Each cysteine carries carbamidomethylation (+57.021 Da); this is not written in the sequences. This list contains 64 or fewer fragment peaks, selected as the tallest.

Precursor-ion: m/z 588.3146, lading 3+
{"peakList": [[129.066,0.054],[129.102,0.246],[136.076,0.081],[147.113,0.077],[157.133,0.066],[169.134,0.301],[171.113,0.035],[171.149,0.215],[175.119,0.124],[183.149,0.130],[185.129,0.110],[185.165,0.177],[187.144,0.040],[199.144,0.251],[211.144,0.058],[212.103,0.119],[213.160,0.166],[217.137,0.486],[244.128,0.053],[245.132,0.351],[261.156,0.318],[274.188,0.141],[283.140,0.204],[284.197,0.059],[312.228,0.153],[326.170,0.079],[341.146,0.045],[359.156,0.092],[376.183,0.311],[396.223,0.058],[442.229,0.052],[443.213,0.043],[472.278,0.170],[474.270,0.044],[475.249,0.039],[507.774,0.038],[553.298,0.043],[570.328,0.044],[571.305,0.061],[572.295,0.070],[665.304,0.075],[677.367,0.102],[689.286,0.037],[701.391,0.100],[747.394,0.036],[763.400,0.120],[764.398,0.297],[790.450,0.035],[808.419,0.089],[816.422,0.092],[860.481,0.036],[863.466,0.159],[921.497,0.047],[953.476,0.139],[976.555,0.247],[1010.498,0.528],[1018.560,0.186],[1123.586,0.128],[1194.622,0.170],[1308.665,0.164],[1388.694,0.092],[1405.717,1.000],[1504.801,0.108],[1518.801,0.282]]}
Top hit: IMLPNALGHDNLAEVR
Match probability: 99%
Mods: none
Mass error: +1.3 ppm
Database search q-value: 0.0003
Neutral mass: 1761.922 Da
Fragment assignments: [(157.133, "AL-CO internal"), (171.113, "LG internal"), (175.119, "y1"), (183.149, "LP-CO internal"), (185.129, "AL internal"), (211.144, "LP internal"), (212.103, "PN internal"), (217.137, "a2"), (245.132, "b2"), (274.188, "y2"), (283.140, "PNA internal"), (396.223, "LPNA internal"), (474.270, "y4"), (570.328, "y5-NH3"), (701.391, "y6"), (816.422, "y7"), (953.476, "y8"), (1010.498, "y9"), (1123.586, "y10"), (1194.622, "y11"), (1308.665, "y12"), (1388.694, "y13-NH3"), (1405.717, "y13"), (1518.801, "y14")]

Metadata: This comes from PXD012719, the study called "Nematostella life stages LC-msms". The sample analysed here came from Nematostella vectensis. The digesting enzyme was trypsin. The instrument used was Q Exactive. Note that fragments of known charge are reported as if singly charged.